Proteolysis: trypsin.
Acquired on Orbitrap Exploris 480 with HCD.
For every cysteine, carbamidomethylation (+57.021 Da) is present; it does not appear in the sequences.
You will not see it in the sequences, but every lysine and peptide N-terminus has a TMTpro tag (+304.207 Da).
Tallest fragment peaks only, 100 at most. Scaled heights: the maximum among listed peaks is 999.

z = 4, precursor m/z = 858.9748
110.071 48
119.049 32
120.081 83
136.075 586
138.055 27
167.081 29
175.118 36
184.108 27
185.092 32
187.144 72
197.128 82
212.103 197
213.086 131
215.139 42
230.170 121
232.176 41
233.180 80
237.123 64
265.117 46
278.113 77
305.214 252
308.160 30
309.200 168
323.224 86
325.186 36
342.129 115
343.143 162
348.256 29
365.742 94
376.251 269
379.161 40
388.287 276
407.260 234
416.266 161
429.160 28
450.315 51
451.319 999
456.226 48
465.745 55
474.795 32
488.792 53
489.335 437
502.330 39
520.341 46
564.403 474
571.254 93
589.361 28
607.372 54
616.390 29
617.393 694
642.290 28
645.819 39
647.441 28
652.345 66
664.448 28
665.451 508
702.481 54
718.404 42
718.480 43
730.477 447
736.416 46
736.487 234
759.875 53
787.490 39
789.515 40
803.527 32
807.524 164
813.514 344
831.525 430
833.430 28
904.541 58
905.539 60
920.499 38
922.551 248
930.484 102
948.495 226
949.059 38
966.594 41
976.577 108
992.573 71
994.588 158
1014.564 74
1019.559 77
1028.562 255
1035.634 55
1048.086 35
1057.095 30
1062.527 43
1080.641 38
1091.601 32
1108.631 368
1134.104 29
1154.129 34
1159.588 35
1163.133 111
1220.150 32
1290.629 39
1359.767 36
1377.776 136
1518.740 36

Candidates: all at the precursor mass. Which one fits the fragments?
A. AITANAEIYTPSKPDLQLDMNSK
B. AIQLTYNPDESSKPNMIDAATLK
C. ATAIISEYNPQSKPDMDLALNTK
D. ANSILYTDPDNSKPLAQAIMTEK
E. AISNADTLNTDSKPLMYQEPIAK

Select B (AIQLTYNPDESSKPNMIDAATLK).

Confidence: 99%
Explained peaks: 451.32 y1; 564.40 y2; 665.45 y3; 736.49 y4; 807.52 y5; 922.55 y6; 1035.63 y7; 1377.78 y10; 905.54 y11^2; 949.06 y12^2; 992.57 y13^2; 1057.10 y14^2; 1163.13 y16^2; 1220.15 y17^2; 376.25 b1; 489.34 b2; 617.39 b3; 730.48 b4; 831.53 b5; 994.59 b6; 1108.63 b7; 1028.56 b13^2; 1134.10 b15^2; 647.44 y3-H2O; 718.48 y4-H2O; 789.52 y5-H2O; 904.54 y6-H2O; 1359.77 y10-H2O; 1048.09 y14-H2O^2; 1154.13 y16-H2O^2; 813.51 b5-H2O; 976.58 b6-H2O; 1091.60 b7-NH3; 1019.56 b13-H2O^2; 348.26 a1; 702.48 a4; 803.53 a5; 966.59 a6; 1080.64 a7; 184.11 int(NP-CO); 185.09 int(PD-CO); 187.14 int(LT-CO); 197.13 int(LT-H2O); 212.10 int(NP); 213.09 int(PD); 215.14 int(LT); 237.12 int(TY-CO); 265.12 int(TY); 278.11 int(YN); 342.13 int(PDE); 343.14 int(PNM); 379.16 int(TYN); 429.16 int(PDES); 456.23 int(PNMI); 502.33 int(SK-H2O); 520.34 int(SK); 571.25 int(PNMID); 589.36 int(SSK-H2O); 607.37 int(SSK); 642.29 int(PNMIDA); 736.42 int(ESSK); 948.50 int(PDESSK); 136.08 imm(Y); 305.21 tag ion